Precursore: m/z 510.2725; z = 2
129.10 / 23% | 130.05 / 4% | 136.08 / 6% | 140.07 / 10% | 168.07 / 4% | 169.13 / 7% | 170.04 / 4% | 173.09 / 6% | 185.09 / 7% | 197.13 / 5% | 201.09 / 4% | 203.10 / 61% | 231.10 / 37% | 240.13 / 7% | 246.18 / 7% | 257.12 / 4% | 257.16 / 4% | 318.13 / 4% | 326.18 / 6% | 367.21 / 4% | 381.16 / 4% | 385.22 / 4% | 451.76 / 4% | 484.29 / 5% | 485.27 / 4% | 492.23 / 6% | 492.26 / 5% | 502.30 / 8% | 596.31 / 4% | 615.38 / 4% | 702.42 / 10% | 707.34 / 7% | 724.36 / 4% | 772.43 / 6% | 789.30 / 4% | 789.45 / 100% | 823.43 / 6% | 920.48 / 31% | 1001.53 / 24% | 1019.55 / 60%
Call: TESSIQQKV
Confidence in the match: high, 99%
Chemical formula: C42H74N12O17 | Bond coverage: 5 of 8 | Protein's organism: Homo sapiens | Precursor neutral mass: 1018.530 Da | Stretches of unproven order: T1-E2, K8-V9
What each peak is:
129.10 / 23% unknown | 130.05 / 4% unknown | 136.08 / 6% unknown | 140.07 / 10% unknown | 168.07 / 4% unknown | 169.13 / 7% unknown | 170.04 / 4% unknown | 173.09 / 6% unknown | 185.09 / 7% unknown | 197.13 / 5% unknown | 201.09 / 4% unknown | 203.10 / 61% a(2) | 231.10 / 37% b(2) | 240.13 / 7% unknown | 246.18 / 7% y(2) | 257.12 / 4% internal QQ | 257.16 / 4% internal QK | 318.13 / 4% b(3) | 326.18 / 6% unknown | 367.21 / 4% unknown | 381.16 / 4% unknown | 385.22 / 4% internal QQK | 451.76 / 4% unknown | 484.29 / 5% y(4)-H2O | 485.27 / 4% y(4)-NH3 | 492.23 / 6% unknown | 492.26 / 5% unknown | 502.30 / 8% y(4) | 596.31 / 4% unknown | 615.38 / 4% y(5) | 702.42 / 10% y(6) | 707.34 / 7% unknown | 724.36 / 4% unknown | 772.43 / 6% y(7)-NH3 | 789.30 / 4% unknown | 789.45 / 100% y(7) | 823.43 / 6% unknown | 920.48 / 31% unknown | 1001.53 / 24% unknown | 1019.55 / 60% unknown

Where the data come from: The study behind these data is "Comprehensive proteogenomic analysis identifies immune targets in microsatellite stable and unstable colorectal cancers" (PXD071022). Sample from Homo sapiens. Sample conditions: material: primary tumor tissue (large intestine); clinical group: mucinous adenocarcinoma; extract: HLA class I peptides (W6/32 immunoprecipitation). Measurement was carried out with no protease digestion. Acquired on Orbitrap Ascend.